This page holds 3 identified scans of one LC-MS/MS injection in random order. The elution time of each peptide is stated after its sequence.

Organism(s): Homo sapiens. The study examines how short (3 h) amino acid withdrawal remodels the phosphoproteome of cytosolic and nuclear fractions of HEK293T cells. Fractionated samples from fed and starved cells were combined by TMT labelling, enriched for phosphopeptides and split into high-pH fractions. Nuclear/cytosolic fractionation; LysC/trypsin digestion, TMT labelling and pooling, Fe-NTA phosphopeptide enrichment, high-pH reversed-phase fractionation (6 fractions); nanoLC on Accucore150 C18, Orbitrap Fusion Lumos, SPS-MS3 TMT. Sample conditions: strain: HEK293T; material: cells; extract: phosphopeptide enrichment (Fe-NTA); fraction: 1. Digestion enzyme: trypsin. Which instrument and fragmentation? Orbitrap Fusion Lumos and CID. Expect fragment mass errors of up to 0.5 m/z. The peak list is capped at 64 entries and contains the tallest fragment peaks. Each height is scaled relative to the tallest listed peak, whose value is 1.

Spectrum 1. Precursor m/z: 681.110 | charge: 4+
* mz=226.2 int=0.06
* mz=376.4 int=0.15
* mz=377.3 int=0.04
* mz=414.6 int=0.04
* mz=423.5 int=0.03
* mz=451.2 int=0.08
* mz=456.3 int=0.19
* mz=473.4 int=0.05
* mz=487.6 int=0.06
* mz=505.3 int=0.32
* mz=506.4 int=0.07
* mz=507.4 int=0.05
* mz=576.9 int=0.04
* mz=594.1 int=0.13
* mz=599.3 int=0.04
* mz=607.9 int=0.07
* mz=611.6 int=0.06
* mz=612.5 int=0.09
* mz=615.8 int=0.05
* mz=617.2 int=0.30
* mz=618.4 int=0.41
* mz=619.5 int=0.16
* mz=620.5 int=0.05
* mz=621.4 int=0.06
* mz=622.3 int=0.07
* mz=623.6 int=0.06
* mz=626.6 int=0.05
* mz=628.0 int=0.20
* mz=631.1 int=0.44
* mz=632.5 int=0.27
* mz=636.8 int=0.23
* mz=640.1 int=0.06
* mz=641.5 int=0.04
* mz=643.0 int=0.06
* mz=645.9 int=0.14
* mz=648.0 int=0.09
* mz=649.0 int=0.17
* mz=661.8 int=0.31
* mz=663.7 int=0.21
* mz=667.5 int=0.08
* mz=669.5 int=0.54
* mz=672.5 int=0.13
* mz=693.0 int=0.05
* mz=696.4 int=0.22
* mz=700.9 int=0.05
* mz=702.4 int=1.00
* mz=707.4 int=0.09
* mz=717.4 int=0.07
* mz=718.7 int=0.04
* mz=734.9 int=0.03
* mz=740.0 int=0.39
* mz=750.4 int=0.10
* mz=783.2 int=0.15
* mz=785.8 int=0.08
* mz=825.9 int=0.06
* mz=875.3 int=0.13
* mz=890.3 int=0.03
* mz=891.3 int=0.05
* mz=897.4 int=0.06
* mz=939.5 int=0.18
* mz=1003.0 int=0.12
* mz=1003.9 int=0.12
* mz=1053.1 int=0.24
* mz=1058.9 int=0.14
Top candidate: (tmt)-LGHVVMGNNAVS(ph)PYQQVIEK(tmt)
Confidence in the match: 0.98
Fragment annotation:
376.4 y1 +K(tmt)
505.3 y2 +E
618.4 y3 +I
423.5 y5^2 +QV
750.4 y10^2
785.8 y11^2 +A
661.8 b11^2
875.3 b14^2 +S(ph)PY
939.5 b15^2 +Q
1003.0 b16^2 +Q
825.9 b14-H3PO4^2
890.3 b15-H3PO4^2
377.3 y1 iso1
506.4 y2 iso1
619.5 y3 iso1
Recorded at 94.4 min

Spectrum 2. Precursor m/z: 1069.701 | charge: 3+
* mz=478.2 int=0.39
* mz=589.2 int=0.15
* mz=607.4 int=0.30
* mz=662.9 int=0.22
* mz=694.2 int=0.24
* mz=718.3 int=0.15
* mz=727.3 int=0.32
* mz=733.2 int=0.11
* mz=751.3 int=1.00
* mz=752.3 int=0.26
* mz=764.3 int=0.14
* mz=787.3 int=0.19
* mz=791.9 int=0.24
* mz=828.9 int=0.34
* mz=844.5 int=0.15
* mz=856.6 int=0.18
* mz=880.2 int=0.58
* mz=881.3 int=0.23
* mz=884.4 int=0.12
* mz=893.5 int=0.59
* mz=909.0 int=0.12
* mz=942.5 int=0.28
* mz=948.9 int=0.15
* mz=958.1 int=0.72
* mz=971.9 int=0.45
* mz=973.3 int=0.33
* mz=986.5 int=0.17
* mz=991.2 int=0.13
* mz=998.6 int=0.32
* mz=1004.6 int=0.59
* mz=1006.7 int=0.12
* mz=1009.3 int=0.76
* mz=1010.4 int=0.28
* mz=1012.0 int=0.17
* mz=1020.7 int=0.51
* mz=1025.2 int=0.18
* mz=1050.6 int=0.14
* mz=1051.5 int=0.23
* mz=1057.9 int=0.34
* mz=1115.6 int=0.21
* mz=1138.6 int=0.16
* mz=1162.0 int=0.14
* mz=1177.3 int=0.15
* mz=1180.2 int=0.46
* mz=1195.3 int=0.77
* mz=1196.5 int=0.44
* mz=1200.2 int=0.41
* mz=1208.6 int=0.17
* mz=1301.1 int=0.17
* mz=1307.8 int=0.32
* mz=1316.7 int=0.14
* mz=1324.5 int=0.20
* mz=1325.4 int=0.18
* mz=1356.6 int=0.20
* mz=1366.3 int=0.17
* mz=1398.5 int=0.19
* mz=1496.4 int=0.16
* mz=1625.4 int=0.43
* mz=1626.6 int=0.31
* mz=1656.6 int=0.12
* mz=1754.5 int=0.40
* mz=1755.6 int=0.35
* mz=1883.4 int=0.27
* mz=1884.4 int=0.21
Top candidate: (tmt)-EDDS(ph)EGEES(ph)EEEEEGEEEGSESESR
Confidence in the match: 0.99
Fragment annotation:
478.2 y4
607.4 y5 +E
694.2 y6 +S
751.3 y7 +G
880.2 y8 +E
1009.3 y9 +E
1138.6 y10 +E
1195.3 y11 +G
1324.5 y12 +E
662.9 y12^2
727.3 y13^2 +E
791.9 y14^2 +E
856.6 y15^2 +E
1004.6 y17^2 +S(ph)E
1162.0 y20^2 +GEE
589.2 b3 +(tmt)-EDD
1200.2 b8
1496.4 b10 +S(ph)E
1625.4 b11 +E
1754.5 b12 +E
1883.4 b13 +E
1006.7 b14^2 +E
733.2 y7-H2O
718.3 y13-H2O^2
787.3 b5-H3PO4
844.5 b6-H3PO4
973.3 b7-H3PO4
1398.5 b10-H3PO4
1656.6 b12-H3PO4
828.9 b12-H3PO4^2
893.5 b13-H3PO4^2
958.1 b14-H3PO4^2
986.5 b15-H3PO4^2
1115.6 b17-H3PO4^2
1180.2 b18-H3PO4^2
1208.6 b19-H3PO4^2
1316.7 b21-H3PO4^2
1356.6 b21-H2O^2
942.5 b13^2 or b6
1177.3 y11-H2O or y21-H3PO4^2
1301.1 b20^2 or y22-H2O^2
752.3 y7 iso1
881.3 y8 iso1
1010.4 y9 iso1
1196.5 y11 iso1
1325.4 y12 iso1
1626.6 b11 iso1
1755.6 b12 iso1
1884.4 b13 iso1
Recorded at 17.1 min

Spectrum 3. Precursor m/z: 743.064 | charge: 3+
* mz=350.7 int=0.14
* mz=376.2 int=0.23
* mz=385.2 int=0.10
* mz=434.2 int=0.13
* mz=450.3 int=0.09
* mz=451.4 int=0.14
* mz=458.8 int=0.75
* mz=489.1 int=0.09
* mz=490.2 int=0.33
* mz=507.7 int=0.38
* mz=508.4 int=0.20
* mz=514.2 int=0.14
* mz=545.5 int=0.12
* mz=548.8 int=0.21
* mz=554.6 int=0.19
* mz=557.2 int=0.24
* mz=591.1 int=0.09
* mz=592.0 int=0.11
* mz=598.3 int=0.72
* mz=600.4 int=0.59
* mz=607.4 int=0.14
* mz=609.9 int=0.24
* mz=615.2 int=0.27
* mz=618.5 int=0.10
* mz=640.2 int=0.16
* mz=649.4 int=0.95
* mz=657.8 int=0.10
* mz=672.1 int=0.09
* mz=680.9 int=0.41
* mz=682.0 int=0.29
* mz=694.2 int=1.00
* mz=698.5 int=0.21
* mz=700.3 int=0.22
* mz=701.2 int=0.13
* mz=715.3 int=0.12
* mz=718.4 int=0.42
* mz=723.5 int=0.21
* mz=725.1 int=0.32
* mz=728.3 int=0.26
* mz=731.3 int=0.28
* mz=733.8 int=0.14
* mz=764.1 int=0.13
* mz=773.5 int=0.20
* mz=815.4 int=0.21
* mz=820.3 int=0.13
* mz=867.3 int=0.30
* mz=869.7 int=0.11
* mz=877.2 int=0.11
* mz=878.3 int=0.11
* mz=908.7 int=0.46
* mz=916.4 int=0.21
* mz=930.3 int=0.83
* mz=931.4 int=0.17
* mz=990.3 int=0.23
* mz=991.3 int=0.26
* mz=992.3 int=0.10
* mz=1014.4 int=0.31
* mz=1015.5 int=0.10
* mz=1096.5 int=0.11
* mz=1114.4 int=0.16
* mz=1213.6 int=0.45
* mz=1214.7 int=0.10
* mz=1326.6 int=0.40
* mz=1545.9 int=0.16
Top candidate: (tmt)-NSAILSDPSVFS(ph)PLNK(tmt)
Confidence in the match: 0.99
Fragment annotation:
376.2 y1 +K(tmt)
490.2 y2 +N
700.3 y4 +PL
350.7 y4^2
867.3 y5 +S(ph)
434.2 y5^2
1014.4 y6 +F
507.7 y6^2
557.2 y7^2 +V
649.4 y9^2 +PS
615.2 b4
728.3 b5 +L
815.4 b6 +S
930.3 b7 +D
514.2 b8^2 +P
1114.4 b9 +S
1213.6 b10 +V
607.4 b10^2
680.9 b11^2 +F
385.2 y5-H3PO4^2
916.4 y6-H3PO4
458.8 y6-H3PO4^2
508.4 y7-H3PO4^2
640.2 y9-H2O^2
657.8 y10-H3PO4^2
548.8 b9-H2O^2
598.3 b10-H2O^2
715.3 b12-H3PO4^2
820.3 b14-H3PO4^2
600.4 y9-H3PO4^2 or y8^2
764.1 b13-H3PO4^2 or b12^2
1096.5 y7-NH3 or b9-H2O
701.2 y4 iso1
931.4 b7 iso1
1214.7 b10 iso1
Recorded at 103.9 min